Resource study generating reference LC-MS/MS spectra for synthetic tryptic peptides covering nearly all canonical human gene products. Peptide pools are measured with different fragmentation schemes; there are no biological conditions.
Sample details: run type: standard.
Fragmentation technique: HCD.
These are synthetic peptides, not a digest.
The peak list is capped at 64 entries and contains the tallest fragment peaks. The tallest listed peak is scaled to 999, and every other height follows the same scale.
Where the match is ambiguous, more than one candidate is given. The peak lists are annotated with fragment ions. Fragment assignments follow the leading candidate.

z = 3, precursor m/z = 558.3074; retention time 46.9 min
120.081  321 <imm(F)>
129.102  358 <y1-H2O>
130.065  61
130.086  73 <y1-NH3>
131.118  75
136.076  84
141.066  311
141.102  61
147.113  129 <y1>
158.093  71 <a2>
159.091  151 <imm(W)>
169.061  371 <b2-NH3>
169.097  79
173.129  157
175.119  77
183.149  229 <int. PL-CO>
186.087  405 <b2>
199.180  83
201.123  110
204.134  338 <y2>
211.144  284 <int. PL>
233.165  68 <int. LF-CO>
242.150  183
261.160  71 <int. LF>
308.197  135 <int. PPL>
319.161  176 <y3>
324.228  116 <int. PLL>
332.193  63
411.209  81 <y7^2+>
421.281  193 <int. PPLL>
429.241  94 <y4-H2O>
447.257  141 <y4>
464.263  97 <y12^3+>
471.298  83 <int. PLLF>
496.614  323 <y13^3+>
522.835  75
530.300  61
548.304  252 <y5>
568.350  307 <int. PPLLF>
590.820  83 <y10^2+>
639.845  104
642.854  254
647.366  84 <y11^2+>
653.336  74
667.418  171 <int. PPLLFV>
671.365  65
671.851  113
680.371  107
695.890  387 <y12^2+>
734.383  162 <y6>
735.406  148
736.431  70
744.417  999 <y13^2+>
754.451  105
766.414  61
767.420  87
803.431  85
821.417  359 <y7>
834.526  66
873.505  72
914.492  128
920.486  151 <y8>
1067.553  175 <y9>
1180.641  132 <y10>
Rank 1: ANPPLLFVSWTKDGK
Posterior probability: 99%
Runners-up: none
Mods: none
Formula: C79H121N19O21
Calculated mass: 1671.8984 Da
Mass error: +1.2 ppm
Bond coverage: 13 of 14